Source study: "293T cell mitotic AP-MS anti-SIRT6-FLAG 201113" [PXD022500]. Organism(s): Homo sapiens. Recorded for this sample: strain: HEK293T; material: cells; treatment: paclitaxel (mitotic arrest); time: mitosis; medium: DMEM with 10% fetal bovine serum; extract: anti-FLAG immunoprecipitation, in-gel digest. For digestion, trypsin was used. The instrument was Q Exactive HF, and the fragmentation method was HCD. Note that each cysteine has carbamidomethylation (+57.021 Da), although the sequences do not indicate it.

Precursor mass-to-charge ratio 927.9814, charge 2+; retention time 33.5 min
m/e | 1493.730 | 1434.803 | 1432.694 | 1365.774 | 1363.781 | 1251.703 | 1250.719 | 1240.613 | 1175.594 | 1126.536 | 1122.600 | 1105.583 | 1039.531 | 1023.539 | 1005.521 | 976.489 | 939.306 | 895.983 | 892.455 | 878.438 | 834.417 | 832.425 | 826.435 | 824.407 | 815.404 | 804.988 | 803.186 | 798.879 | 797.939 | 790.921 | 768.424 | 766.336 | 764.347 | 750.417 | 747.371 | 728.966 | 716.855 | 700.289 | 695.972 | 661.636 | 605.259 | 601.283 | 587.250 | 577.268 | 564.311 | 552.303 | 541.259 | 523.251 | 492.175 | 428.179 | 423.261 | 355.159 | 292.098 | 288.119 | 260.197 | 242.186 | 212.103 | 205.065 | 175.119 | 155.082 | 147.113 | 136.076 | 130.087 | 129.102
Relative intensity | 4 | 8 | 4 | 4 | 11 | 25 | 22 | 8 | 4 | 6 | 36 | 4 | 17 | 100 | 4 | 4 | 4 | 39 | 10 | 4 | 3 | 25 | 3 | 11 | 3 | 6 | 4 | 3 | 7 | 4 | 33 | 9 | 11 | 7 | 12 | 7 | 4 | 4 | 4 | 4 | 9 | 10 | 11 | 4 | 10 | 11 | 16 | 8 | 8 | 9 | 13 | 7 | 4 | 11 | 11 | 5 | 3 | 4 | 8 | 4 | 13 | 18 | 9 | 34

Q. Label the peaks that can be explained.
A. y1 = 147.113, y2 = 260.197, y3 = 423.261, y4 = 552.303, y9 = 1023.539, y10 = 1122.600, y11 = 1250.719, y12 = 1363.781, y13 = 1434.803, b2 = 205.065, b3 = 292.098, b5 = 492.175, b6 = 605.259, b8 = 832.425, b14 = 1432.694, b14++ = 716.855, y1-H2O = 129.102, y1-NH3 = 130.087, y2-H2O = 242.186, y9-H2O = 1005.521, y10-NH3 = 1105.583, b5-CH4SO = 428.179, b6-CH4SO = 541.259, b6-H2O = 587.250, b8-CH4SO = 768.424, b8-NH3 = 815.404, a6 = 577.268, prec-CH4SO++ = 895.983, int(SEA) = 288.119, int(PSSTVE) = 601.283, Imm-Y = 136.076

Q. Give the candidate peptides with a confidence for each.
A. GM[Oxidation]SEALKVPSSTVEYLK
Estimated confidence: high, 99%

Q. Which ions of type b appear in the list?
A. b2, b3, b5, b6, b8 and b14.